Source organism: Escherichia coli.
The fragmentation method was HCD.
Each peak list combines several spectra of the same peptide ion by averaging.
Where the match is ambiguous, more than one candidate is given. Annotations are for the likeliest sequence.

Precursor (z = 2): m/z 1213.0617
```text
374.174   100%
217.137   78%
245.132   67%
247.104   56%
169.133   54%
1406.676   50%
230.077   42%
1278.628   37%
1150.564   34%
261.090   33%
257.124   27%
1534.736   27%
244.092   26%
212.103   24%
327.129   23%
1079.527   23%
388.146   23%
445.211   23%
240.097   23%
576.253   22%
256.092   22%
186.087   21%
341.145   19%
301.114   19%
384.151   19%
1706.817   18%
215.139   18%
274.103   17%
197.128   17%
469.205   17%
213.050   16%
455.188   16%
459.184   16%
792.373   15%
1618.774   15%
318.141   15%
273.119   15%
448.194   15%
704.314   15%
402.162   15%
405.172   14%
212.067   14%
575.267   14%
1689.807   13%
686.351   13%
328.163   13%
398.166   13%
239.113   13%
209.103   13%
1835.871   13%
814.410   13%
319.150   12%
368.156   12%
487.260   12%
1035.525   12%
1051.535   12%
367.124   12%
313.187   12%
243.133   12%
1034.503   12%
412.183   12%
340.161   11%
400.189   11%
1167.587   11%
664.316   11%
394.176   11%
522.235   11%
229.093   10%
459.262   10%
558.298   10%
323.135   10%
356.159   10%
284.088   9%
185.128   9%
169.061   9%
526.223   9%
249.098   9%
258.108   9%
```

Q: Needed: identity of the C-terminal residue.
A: Asparagine, written N.

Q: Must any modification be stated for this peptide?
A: None.

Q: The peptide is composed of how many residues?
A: 23 residues long.

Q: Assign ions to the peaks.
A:
ion	m/z
y2	247.10
y3	318.14
y4	405.17
b2	245.13
b3	374.17
b4	487.26
b5	558.30
b6	686.35
b7	814.41
b9	1079.53
b10	1150.56
b11	1278.63
b12	1406.68
b13	1534.74
b15	1706.82
y2-H2O	229.09
y2-NH3	230.08
y3-NH3	301.11
y4-NH3	388.15
y5-NH3	459.18
b3-H2O	356.16
b14-NH3	1618.77
b15-NH3	1689.81
a2	217.14
a4	459.26
a9	1051.54
int(IA)	185.13
int(AN)	186.09
int(HA)	209.10
int(EI-CO)	215.14
int(EI)	243.13
int(GAD)	244.09
int(DAS-H2O)	256.09
int(QQ)	257.12
int(ADA)	258.11
int(ME)	261.09
int(SAN)	273.12
int(DAS)	274.10
int(IAQ)	313.19
int(AQQ)	328.16
int(QQH)	394.18
int(MEIA)	445.21
int(QQQH)	522.24

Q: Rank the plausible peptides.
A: LMEIAQQQHAQQQTAGADASANN - almost certain, 99%

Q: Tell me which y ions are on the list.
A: y2, y3 and y4.